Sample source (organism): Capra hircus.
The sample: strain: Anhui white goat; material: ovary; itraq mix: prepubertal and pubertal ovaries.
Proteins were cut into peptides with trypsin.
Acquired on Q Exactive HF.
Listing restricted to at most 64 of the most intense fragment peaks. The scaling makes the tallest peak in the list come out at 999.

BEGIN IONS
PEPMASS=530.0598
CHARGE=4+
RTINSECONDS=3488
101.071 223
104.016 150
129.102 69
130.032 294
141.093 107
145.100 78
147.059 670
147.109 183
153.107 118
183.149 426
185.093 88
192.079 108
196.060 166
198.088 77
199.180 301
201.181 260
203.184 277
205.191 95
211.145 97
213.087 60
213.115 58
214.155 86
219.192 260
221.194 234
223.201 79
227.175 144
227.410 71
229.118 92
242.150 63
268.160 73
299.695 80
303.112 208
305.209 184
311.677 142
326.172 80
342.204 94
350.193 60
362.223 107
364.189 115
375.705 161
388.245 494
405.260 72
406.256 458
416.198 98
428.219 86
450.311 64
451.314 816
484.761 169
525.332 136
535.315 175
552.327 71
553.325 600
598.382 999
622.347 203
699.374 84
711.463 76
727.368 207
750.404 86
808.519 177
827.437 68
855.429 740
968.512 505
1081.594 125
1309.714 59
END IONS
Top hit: (itraq8)-TFC(pam)QLILDPIFK(itraq8)
Confidence: 0.90
Molecular formula: C86[13C]14H161N21[15N]2O24S | Calculated mass: 2116.2216 Da | Precursor mass error: -5.4 ppm | Share of listed intensity explained: 57% | Bonds covered: 10 of 11 | Precursor neutral mass: 2116.210 Da | Residues whose order the peaks leave open: L7-D8
Peak labels:
* 101.07 = immonium Q
* 183.15 = PI-CO internal
* 185.09 = DP-CO internal
* 199.18 = LI-CO internal
* 211.15 = PI internal
* 213.09 = DP internal
* 214.16 = QL-CO internal
* 227.18 = LI internal
* 229.12 = LD internal
* 242.15 = QL internal
* 299.70 = y2^2
* 303.11 = C(pam)Q internal
* 305.21 = cleaved tag
* 326.17 = LDP internal
* 406.26 = b1
* 451.31 = y1
* 525.33 = a2
* 535.32 = b2-H2O
* 553.33 = b2
* 598.38 = y2
* 699.37 = a3
* 711.46 = y3
* 727.37 = b3
* 808.52 = y4
* 827.44 = a4
* 855.43 = b4
* 968.51 = b5
* 1081.59 = b6
* 1309.71 = b8